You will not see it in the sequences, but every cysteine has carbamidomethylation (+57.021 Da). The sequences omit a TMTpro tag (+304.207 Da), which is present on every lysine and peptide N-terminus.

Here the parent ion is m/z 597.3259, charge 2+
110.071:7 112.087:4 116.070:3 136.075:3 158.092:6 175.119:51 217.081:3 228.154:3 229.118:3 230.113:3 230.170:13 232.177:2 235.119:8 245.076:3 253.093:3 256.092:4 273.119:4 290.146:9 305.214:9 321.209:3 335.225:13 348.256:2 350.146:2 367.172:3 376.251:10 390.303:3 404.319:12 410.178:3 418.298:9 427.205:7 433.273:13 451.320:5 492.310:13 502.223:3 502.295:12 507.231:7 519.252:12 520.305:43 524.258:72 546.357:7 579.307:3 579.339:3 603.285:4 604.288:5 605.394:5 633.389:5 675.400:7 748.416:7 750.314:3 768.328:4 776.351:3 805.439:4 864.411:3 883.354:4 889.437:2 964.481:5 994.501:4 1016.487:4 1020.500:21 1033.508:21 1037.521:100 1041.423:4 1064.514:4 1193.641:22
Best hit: LQETQDR (99%)
Modifications: only the fixed ones; Mass error: -0.0 ppm; Explained intensity: 23%; Cleavages seen: 5 of 6; Precursor neutral mass: 1192.637 Da
Fragment annotation: 175.119: y1, 1193.641: precursor, 519.252: y4, 305.214: cleaved tag, 418.298: b1, 290.146: y2, 546.357: b2, 675.400: b3, 158.092: y1-NH3, 273.119: y2-NH3, 112.087: Imm-R-NH3, 776.351: y6, 390.303: a1, 502.223: y4-NH3

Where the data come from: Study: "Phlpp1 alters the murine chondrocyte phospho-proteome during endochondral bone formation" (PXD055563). Species of origin: Mus musculus. Recorded for this sample: material: chondrocytes; extract: total protein (unenriched); fraction: 05. Protease for the digest: trypsin. The peptides were measured on Orbitrap Fusion Lumos.